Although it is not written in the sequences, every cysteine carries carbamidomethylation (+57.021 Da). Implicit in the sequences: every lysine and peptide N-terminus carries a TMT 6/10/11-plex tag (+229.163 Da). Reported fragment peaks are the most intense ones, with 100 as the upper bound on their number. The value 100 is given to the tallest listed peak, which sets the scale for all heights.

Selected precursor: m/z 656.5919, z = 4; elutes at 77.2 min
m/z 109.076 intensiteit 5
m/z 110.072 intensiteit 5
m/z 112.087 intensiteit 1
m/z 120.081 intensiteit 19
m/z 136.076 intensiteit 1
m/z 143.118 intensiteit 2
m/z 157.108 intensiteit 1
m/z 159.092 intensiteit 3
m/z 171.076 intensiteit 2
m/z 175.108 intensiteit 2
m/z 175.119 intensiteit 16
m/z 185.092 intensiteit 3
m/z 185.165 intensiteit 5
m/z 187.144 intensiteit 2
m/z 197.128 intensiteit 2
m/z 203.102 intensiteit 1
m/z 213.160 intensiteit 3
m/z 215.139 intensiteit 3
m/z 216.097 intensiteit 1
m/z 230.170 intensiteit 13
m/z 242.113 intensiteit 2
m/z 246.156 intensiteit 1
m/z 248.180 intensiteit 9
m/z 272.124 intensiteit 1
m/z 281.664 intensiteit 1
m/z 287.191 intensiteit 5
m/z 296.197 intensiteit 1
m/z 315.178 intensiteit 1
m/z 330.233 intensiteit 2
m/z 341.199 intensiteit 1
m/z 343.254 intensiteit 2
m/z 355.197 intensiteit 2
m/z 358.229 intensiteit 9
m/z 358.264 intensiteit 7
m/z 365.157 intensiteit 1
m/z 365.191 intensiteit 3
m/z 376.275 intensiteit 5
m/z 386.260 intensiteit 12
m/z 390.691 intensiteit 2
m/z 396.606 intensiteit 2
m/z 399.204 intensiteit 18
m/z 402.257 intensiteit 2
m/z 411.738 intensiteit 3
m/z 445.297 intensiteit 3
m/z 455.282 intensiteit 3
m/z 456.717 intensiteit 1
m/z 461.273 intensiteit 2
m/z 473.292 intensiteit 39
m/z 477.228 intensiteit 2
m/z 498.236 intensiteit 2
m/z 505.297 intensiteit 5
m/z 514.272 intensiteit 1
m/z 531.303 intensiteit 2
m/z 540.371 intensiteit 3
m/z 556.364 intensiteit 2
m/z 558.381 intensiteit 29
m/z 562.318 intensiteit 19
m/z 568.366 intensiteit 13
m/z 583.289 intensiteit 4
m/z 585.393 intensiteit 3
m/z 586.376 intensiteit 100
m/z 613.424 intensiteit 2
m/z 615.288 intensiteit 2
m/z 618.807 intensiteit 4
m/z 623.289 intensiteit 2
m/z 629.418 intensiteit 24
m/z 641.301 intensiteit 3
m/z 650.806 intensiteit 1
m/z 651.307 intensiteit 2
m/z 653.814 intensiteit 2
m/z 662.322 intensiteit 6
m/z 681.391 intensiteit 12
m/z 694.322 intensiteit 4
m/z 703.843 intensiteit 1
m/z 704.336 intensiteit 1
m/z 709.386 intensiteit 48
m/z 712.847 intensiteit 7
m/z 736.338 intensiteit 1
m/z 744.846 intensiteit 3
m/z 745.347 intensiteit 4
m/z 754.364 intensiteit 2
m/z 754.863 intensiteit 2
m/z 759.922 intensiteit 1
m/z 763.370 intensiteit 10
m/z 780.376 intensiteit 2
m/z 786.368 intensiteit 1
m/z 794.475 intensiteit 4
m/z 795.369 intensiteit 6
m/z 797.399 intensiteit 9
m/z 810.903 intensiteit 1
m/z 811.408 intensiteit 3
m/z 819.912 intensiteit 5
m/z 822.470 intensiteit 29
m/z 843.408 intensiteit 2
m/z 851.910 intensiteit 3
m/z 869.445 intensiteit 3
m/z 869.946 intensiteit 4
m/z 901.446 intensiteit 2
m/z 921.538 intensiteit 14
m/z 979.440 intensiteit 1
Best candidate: QFGFIVLTTSAGIM(ox)DHEEARR (confidence 0.99)
Elemental formula: C112[13C]4H184N31[15N]O35S
Calculated mass: 2622.3427 Da
Matched intensity: 48%
Bond coverage: 16 of 20
Species: Mus musculus
Order not fixed by the main ion series: G12-M14, H16-E17, A19-R20
Fragment assignments: 110.072 = imm(H) | 112.087 = imm(R-NH3) | 120.081 = imm(F) | 157.108 = y1-H2O | 175.119 = y1 | 216.097 = SAG internal | 230.170 = tag ion | 330.233 = a1 | 358.229 = b1 | 390.691 = y6-NH3++ | 399.204 = y6++ | 402.257 = y3 | 456.717 = y7++ | 505.297 = b2 | 514.272 = y4-NH3 | 531.303 = y4 | 562.318 = b3 | 583.289 = y10-CH4SO++ | 615.288 = y10++ | 618.807 = y11-CH4SO++ | 650.806 = y11++ | 651.307 = y11++ isotope | 662.322 = y12-CH4SO++ | 681.391 = a4 | 694.322 = y12++ | 709.386 = b4 | 712.847 = y13-CH4SO++ | 736.338 = y13-NH3++ | 744.846 = y13++ | 745.347 = y13++ isotope | 763.370 = y14-CH4SO++ | 780.376 = y6-NH3 | 786.368 = y14-H2O++ | 794.475 = a5 | 795.369 = y14++ | 797.399 = y6 | 819.912 = y15-CH4SO++ | 822.470 = b5 | 851.910 = y15++ | 869.445 = y16-CH4SO++ | 869.946 = y16-CH4SO++ isotope | 901.446 = y16++ | 921.538 = b6

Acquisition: Taxonomy: Mus musculus. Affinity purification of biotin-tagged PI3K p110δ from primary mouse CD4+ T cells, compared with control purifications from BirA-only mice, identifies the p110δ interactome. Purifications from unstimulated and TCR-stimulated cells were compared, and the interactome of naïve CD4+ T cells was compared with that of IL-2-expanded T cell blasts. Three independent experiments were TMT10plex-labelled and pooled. Experimental condition: material: CD4+ T cell blasts; extract: streptavidin affinity purification; mixed: p110δ-AviTag vs control pull-down, unstimulated vs TCR-stimulated. Protein cleavage by trypsin. Note that the data were acquired on Q Exactive Plus with HCD fragmentation.